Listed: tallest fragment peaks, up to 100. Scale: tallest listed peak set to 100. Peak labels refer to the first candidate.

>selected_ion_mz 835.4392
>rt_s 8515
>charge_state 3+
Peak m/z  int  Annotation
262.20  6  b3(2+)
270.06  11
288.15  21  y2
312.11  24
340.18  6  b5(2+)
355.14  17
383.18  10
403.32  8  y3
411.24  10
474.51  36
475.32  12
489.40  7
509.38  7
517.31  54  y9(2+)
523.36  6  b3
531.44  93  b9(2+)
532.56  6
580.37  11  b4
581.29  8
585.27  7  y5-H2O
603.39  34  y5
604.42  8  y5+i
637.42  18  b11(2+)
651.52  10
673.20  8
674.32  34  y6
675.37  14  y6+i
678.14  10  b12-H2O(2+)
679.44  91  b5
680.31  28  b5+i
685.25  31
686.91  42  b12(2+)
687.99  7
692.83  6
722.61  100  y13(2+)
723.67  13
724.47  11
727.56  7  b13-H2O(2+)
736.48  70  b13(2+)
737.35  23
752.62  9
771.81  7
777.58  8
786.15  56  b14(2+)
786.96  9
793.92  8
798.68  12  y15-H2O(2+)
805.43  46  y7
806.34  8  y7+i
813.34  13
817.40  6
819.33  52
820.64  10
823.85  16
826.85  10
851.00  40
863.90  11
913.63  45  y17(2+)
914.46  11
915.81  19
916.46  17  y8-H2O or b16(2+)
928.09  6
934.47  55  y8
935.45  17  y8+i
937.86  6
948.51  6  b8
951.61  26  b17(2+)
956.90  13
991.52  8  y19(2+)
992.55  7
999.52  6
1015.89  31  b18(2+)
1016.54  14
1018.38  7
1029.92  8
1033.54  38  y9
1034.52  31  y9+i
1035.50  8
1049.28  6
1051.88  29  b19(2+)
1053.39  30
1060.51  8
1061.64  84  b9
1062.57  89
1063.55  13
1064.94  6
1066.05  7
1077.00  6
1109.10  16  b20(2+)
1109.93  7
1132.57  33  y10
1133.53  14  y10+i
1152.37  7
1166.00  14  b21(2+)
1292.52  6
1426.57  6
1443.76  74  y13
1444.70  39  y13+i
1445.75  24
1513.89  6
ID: (+229.16)-VGHGVPDGIPDVVVEMAEADLR, very strong, 99%
Modified residues: a TMT 6/10/11-plex tag on the N-terminus | Formula: C106[13C]4H179N28[15N]O35S | Calculated mass: 2503.2944 Da | Precursor error: +0.6 ppm | Matched intensity: 64% | Cleavages seen: 16 of 21 | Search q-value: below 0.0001 | Source protein: Stomatin-like protein 1 (STOML1, Q9UBI4) | Location: 339-360 | Organism: Homo sapiens | Measured neutral mass: 2503.296 Da | Residues the ladder does not order: V1-H3, P6-G8, P10-D11

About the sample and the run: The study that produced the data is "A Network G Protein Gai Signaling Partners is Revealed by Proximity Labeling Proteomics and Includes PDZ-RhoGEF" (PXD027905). The origin of the sample is Homo sapiens. The digest was prepared with trypsin. Fragmentation: CID; instrument: Orbitrap Fusion. Fragment tolerance: 0.5 m/z.